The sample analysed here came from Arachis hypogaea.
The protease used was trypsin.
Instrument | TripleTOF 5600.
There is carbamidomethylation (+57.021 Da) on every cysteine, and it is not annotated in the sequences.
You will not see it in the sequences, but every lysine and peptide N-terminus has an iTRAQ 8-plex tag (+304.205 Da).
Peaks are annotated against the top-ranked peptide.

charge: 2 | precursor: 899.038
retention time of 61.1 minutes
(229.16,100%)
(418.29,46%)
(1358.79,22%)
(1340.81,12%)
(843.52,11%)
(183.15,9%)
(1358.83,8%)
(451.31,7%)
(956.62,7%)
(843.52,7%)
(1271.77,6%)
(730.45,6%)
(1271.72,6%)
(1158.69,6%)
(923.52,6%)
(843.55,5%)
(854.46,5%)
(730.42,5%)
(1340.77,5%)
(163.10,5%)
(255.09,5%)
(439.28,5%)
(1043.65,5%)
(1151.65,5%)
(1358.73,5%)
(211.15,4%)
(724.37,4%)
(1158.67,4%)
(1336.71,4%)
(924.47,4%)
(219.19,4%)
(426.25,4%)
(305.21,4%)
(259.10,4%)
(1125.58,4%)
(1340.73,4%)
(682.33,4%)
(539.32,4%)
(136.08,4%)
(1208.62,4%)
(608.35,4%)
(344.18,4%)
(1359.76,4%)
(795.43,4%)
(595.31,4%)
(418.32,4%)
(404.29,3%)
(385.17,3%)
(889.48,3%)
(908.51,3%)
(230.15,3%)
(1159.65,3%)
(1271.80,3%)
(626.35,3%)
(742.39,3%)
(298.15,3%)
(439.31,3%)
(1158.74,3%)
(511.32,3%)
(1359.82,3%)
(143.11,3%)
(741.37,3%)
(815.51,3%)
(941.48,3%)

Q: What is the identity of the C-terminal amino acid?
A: L/I = leucine or isoleucine.

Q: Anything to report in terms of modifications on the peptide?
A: None.

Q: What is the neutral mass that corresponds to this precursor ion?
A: In daltons, 1796.061, from (m/z − 1.00728) × 2.

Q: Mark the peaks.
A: 229.16 is y2, 418.29 is b1, 1358.79 is b10, 843.52 is b5, 956.62 is b6, 1271.77 is b9, 730.45 is b4, 1340.77 is b10-18, 439.28 is y4, 1043.65 is b7, 1158.67 is b8, 539.32 is internal-PTNIL, 626.35 is internal-PTNILS

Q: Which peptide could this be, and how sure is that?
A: LPTNILSDLSPIPL
Certainty: 0.99

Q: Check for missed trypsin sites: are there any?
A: None were missed.

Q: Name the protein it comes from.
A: Lipoxygenase (Ahy_B09g095845, A0A444XH89), residues 326 to 339; it is shared, with other genes numbering 2.

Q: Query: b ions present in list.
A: b1, b4, b5, b6, b7, b8, b9 and b10.

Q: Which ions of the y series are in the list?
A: y2 and y4.